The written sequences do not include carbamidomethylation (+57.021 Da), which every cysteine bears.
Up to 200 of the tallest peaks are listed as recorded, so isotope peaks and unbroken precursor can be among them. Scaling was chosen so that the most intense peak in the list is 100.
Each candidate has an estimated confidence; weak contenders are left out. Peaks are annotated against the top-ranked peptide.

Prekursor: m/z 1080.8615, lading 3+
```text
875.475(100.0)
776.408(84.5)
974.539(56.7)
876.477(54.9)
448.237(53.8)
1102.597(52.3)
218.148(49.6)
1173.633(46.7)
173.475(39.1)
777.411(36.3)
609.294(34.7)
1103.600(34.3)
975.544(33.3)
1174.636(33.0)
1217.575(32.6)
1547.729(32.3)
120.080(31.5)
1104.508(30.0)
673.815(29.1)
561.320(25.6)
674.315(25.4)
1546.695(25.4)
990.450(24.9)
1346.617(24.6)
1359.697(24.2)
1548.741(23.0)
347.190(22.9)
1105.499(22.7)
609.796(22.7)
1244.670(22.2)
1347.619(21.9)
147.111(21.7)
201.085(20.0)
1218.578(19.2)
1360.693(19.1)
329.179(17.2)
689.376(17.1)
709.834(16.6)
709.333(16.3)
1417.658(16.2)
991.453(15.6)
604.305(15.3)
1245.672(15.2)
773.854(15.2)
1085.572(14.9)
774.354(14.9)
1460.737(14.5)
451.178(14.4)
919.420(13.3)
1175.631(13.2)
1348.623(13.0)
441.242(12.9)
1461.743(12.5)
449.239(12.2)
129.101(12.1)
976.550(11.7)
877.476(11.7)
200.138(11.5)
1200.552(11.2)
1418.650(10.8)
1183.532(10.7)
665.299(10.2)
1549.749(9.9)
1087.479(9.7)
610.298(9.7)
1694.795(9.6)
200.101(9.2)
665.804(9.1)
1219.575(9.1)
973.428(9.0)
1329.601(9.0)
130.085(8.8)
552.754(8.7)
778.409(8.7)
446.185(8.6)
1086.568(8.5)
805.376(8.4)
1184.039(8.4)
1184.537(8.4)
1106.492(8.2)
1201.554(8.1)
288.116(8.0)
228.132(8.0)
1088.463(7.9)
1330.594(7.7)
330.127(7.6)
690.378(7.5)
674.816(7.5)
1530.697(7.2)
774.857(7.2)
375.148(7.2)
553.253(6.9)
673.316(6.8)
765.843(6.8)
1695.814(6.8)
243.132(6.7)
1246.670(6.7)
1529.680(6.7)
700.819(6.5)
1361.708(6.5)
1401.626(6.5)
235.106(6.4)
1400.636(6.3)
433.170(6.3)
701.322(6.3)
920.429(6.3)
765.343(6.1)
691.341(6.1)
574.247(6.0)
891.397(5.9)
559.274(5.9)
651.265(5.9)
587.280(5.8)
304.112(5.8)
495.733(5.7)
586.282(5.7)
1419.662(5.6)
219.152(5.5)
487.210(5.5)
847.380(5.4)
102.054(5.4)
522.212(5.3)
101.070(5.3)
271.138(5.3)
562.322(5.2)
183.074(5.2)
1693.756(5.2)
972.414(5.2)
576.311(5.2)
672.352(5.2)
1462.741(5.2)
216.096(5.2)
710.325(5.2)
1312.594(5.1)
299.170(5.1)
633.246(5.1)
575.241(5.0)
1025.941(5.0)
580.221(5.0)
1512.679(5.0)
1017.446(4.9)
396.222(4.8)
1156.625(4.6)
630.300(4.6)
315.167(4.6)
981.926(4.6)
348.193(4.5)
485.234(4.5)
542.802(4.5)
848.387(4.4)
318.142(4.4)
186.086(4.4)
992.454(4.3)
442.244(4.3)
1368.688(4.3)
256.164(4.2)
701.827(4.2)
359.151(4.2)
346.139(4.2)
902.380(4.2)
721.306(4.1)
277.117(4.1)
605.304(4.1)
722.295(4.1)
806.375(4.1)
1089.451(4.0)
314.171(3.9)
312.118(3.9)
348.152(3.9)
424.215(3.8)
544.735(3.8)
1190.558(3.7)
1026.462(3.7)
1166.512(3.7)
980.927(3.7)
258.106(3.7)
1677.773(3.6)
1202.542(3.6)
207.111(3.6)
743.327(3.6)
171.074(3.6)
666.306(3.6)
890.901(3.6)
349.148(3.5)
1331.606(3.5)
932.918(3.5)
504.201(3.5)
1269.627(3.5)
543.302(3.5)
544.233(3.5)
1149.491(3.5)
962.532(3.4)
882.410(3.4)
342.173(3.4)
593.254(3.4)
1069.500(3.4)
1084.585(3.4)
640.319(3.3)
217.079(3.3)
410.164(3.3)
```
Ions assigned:
147.111	y1
218.148	y2
347.190	y3
448.237	y4
561.320	y5
689.376	y6
776.408	y7
875.475	y8
974.539	y9
1102.597	y10
1173.633	y11
1244.670	y12
1359.697	y13
1460.737	y14
256.164	b3
441.242	b5
604.305	b6
691.341	b7
805.376	b8
919.420	b9
990.450	b10
1104.508	b11
1217.575	b12
1346.617	b13
1417.658	b14
1546.695	b15
1693.756	b16
130.085	y1-NH3
200.138	y2-H2O
329.179	y3-H2O
672.352	y6-NH3
1084.585	y10-H2O
1085.572	y10-NH3
542.802	y10-H2O++
1156.625	y11-NH3
424.215	b5-NH3
587.280	b6-NH3
673.316	b7-H2O
902.380	b9-NH3
973.428	b10-NH3
1087.479	b11-NH3
1200.552	b12-NH3
1329.601	b13-NH3
1400.636	b14-NH3
1529.680	b15-NH3
129.101	a2
576.311	a6
183.074	internal EA-H2O
186.086	internal GQ
200.101	internal AQ
201.085	internal EA
207.111	internal FS-CO
216.096	internal SQ
217.079	internal TD
228.132	internal NL
235.106	internal FS
243.132	internal LE
258.106	internal DAA
271.138	internal AAQ
277.117	internal EF
288.116	internal TDA
299.170	internal ANL
304.112	internal STD
312.118	internal EAE-H2O
314.171	internal LEA
330.127	internal EAE
342.173	internal GVGQ
348.152	internal AEF
349.148	internal GQY
359.151	internal TDAA
375.148	internal STDA
451.178	internal FSTD
101.070	imm Q
102.054	imm E
120.080	imm F
219.152	y2 iso1
348.193	y3 iso1
442.244	b5 iso1
449.239	y4 iso1
543.302	y10-H2O++ iso1
562.322	y5 iso1
605.304	b6 iso1
690.378	y6 iso1
777.411	y7 iso1
778.409	y7 iso2
806.375	b8 iso1
876.477	y8 iso1
877.476	y8 iso2
920.429	b9 iso1
975.544	y9 iso1
976.550	y9 iso2
991.453	b10 iso1
992.454	b10 iso2
1086.568	y10-NH3 iso1
1103.600	y10 iso1
1174.636	y11 iso1
1175.631	y11 iso2
1201.554	b12-NH3 iso1
1218.578	b12 iso1
1219.575	b12 iso2
1245.672	y12 iso1
1246.670	y12 iso2
1330.594	b13-NH3 iso1
1331.606	b13-NH3 iso2
1347.619	b13 iso1
1348.623	b13 iso2
1360.693	y13 iso1
1361.708	y13 iso2
1418.650	b14 iso1
1419.662	b14 iso2
1461.743	y14 iso1
1462.741	y14 iso2
Top hit: VGVGQYSNNANLEAEFSTDAAQVVSQITEAK, probability 0.99
Molecular formula: C138H218N38O52
Calculated mass: 3239.5582 Da
Intensity explained: 70%
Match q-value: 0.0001
From protein: Tryptophan 2,3-dioxygenase (TDO2, A0A498NRY6)

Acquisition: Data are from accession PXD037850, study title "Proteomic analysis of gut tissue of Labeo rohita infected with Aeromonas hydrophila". The specimen is from Labeo rohita. Experimental condition: material: intestine tissue; treatment: vehicle (PBS injection); time: 48 hours post infection. The proteins had been digested by trypsin. Tandem mass spectra were obtained on Orbitrap Fusion by means of HCD fragmentation.